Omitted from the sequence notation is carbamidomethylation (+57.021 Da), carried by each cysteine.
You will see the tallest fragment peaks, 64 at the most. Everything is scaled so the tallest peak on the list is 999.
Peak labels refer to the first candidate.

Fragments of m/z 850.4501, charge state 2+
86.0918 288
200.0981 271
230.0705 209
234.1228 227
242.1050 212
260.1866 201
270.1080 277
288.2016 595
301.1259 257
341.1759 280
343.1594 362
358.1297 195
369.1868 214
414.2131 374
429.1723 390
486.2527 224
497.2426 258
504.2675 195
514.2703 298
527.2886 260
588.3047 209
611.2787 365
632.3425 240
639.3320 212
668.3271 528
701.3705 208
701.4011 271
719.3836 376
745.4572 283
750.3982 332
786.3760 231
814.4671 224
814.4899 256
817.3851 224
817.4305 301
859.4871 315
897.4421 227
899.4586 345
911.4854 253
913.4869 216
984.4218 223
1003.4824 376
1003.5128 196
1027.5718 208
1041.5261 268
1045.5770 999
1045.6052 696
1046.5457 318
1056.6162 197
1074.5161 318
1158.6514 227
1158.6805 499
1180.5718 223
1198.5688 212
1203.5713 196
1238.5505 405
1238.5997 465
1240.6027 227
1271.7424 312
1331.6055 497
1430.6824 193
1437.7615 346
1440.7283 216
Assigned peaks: 504.2675 -> y4 | 745.4572 -> y6 | 859.4871 -> y7 | 1045.5770 -> y8 | 1158.6514 -> y9 | 1271.7424 -> y10 | 429.1723 -> b4 | 1440.7283 -> b12 | 486.2527 -> y4-H2O | 1027.5718 -> y8-H2O
Peptide: AQNDLIWNIKDELK, probability 99%
Mass error: -5.0 ppm
Share of listed intensity explained: 18%
Backbone bonds with an ion: 7 of 13
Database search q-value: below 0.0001
Protein: Poly [ADP-ribose] polymerase 1 (PARP1, P09874)
Position in protein: 240-253
Residues the ladder does not order: A1-D4, I9-K10, D11-E12, L13-K14

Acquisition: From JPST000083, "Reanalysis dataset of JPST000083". The specimen is from Homo sapiens. Protease used: trypsin. The mass spectrometer used for acquisition was TripleTOF 5600.